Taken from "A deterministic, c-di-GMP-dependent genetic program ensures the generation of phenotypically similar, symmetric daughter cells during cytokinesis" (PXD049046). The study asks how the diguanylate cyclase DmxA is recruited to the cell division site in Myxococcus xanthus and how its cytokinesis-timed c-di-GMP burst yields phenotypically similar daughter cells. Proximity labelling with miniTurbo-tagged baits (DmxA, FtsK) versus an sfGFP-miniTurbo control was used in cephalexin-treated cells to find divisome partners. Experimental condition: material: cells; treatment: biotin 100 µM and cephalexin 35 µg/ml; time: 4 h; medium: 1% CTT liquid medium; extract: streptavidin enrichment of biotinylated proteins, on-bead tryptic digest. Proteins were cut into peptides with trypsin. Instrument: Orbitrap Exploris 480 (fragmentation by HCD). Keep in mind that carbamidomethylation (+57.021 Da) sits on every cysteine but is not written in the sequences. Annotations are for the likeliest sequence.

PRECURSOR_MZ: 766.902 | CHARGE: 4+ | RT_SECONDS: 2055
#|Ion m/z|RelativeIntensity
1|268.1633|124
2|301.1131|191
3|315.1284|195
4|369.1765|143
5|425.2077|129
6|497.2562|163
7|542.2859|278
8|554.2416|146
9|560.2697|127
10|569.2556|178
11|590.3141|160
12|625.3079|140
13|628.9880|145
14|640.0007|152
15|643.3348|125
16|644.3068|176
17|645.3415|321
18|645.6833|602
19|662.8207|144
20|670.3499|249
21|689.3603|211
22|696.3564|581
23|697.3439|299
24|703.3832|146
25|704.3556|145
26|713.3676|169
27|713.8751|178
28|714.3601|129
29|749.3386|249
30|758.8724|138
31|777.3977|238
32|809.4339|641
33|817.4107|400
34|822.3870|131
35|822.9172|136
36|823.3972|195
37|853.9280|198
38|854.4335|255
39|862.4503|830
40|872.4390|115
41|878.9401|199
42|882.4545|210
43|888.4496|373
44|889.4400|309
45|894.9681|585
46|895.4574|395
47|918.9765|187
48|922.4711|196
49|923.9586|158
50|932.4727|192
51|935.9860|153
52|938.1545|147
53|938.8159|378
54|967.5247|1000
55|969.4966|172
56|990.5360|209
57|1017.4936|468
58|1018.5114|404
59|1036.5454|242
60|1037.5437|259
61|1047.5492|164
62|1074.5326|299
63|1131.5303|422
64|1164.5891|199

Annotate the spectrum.
PLG internal 268.1633; b4 315.1284; b5-H2O 425.2077; y4 497.2562; b6 542.2859; y5 625.3079; y17+++ 645.3415; b14-NH3++ 662.8207; b8 670.3499; y6 696.3564; y12++ 713.3676; y12++ iso1 713.8751; y13++ 777.3977; y7 809.4339; b9 817.4107; y15-NH3++ 853.9280; y15-NH3++ iso1 854.4335; y15++ 862.4503; b10 888.4496; y17++ 967.5247; b11 1017.4936; y9 1036.5454; y9 iso1 1037.5437; b12 1131.5303

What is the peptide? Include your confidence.
  GAADKVGAFAENPLGLQNFQNIIAQNHAR, probability 90%

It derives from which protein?
Uncharacterized protein (BHS09_37015, A0AAE6KWK9), residues 111 to 139 (shared; other genes: 1).

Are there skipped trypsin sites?
Missed after K5; count 1.